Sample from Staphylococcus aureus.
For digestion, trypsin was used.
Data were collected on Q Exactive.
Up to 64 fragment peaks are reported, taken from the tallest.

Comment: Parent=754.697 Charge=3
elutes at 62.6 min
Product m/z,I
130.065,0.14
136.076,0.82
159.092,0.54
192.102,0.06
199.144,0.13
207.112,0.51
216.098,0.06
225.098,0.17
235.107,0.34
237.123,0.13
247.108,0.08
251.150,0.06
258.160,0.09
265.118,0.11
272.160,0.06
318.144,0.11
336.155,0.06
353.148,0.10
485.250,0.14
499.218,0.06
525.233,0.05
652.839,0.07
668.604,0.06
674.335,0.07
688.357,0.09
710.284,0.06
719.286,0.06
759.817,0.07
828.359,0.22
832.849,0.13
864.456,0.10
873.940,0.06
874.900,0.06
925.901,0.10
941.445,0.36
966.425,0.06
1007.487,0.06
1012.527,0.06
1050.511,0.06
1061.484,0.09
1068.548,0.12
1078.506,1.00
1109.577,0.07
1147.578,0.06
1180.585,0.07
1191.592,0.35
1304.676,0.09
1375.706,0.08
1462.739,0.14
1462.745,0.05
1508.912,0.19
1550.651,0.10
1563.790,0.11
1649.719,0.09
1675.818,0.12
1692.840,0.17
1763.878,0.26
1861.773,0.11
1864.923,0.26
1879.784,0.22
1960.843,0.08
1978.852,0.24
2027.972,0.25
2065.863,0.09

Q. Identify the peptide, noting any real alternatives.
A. YAYTAETSALIHLNNDFYR [0.99]

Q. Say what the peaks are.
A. 1078.506 -> y8; 136.076 -> immonium Y; 207.112 -> a2; 941.445 -> y7; 1191.592 -> y9; 235.107 -> b2; 1864.923 -> y16; 1763.878 -> y15; 2027.972 -> y17; 828.359 -> y6; 1692.840 -> y14; 485.250 -> y3; 237.123 -> internal-YT-CO; 1675.818 -> y14-NH3; 1563.790 -> y13; 265.118 -> internal-YT; 318.144 -> internal-AYT-H2O; 1304.676 -> y10; 688.357 -> y11++; 1061.484 -> y8-NH3; 1375.706 -> y11; 247.108 -> internal-YT-H2O; 652.839 -> y10++; 336.155 -> internal-AYT; 251.150 -> internal-IH; 272.160 -> internal-SAL; 499.218 -> b4; 1462.745 -> y12